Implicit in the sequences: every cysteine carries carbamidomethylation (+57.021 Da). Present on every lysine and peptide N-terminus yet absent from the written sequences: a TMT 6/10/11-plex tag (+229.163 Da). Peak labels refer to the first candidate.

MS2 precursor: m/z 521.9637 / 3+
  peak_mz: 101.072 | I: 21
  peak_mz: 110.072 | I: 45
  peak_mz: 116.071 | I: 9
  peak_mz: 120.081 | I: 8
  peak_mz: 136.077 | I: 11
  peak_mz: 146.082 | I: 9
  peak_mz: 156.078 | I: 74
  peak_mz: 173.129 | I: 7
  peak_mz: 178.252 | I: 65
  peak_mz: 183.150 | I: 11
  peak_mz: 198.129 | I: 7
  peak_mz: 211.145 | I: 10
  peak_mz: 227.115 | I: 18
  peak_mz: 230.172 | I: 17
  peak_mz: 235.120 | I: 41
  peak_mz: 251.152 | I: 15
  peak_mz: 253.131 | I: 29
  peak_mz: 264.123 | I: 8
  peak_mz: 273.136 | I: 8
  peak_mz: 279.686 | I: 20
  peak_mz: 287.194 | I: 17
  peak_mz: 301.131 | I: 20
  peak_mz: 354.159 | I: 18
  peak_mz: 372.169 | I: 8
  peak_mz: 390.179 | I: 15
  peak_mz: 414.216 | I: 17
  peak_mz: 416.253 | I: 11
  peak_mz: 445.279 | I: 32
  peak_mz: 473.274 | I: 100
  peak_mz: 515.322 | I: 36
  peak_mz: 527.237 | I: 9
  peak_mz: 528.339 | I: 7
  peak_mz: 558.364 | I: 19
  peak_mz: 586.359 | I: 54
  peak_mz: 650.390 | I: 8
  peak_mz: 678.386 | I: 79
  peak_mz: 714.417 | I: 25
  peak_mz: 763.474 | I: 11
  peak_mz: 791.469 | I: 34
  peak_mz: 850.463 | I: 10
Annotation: y1 +H (156.078); y2 +A (227.115); y3 +Y (390.179); y4 +H (527.237); y4²⁺ (264.123); y7 +PLI (850.463); b1 +G (287.194); b2 +W (473.274); b3 +I (586.359); b4 +Q (714.417); y3-H2O (372.169); a2 (445.279); a3 (558.364); internal PL-CO (183.150); internal PL (211.145); internal IH (251.152); internal HY-CO (273.136); internal HY (301.131); internal IHY (414.216); immonium Q (101.072); immonium H (110.072); immonium Y (136.077); tag ion (230.172)
Rank 1: GWIQPLIHYAH
ID confidence: 0.99
Runners-up: none close
Mods: only the fixed ones
Molecular formula: C73[13C]4H111N18[15N]O16
Calculated mass: 1562.8561 Da
Error: +8.4 ppm
Share of listed intensity explained: 58%
Bonds covered: 8 of 10
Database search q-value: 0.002
Order not fixed by the main ion series: P5-I7

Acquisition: Material from Desulfitobacterium hafniense DCB-2 was analysed. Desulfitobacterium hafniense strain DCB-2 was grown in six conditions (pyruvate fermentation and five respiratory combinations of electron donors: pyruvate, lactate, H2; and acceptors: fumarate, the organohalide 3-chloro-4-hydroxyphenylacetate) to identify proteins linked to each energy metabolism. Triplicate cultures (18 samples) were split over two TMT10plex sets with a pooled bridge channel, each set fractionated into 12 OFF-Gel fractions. Sample details: strain: DCB-2; material: cells; extract: OFF-Gel peptide fraction; fraction: 10. The digesting enzyme was trypsin. Note that the data were acquired on Orbitrap Fusion Lumos with HCD fragmentation.